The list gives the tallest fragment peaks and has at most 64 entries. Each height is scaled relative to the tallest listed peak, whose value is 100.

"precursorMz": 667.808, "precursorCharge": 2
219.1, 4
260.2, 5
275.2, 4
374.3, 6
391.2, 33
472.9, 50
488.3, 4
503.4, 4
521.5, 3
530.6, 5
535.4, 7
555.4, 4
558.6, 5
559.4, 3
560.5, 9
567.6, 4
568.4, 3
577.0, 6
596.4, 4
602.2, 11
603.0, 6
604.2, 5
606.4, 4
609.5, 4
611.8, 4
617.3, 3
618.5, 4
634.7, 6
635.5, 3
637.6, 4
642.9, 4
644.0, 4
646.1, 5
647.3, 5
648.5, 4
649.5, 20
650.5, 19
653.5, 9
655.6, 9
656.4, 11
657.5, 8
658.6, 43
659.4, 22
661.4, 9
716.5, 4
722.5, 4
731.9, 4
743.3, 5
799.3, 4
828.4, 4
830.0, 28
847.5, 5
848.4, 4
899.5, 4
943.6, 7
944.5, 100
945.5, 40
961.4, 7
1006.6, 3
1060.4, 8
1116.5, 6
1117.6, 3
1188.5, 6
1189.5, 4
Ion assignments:
219.1 → b2
275.2 → y2
374.3 → y3
391.2 → b4
472.9 → y8^2+
488.3 → b5
602.2 → y11^2+
658.6 → precursor-H2O^2+
661.4 → y5
847.5 → y7
848.4 → b8
944.5 → y8
945.5 → y8 M+1
961.4 → b9
1060.4 → b10
1116.5 → y10
1117.6 → y10 M+1
1188.5 → b11
1189.5 → b11 M+1
Candidates:
* MSGDPGEC[Propionamide]IVQK	90%
PTMs: propionamide on C8 | Molecular formula: C54H91N15O20S2 | Theoretical neutral mass: 1333.6006 Da | Cleavages seen: 9 of 11 | Observed mass: 1333.601 Da | Order not shown by the fragments: G3-D4, G6-E7

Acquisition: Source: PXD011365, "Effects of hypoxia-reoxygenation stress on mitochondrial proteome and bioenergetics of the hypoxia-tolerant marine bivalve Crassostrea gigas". Organism: Magallana gigas. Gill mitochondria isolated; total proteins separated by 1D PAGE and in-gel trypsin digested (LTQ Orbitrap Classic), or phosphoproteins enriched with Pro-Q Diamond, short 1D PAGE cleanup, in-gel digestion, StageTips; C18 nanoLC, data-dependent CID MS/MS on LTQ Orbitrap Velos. Conditions of this sample: material: gill mitochondria; extract: phosphoprotein-enriched mitochondrial proteins. Proteins were subjected to digestion with trypsin. The method of fragmentation was CID. Low-resolution MS/MS; allow 0.5 m/z on fragment masses.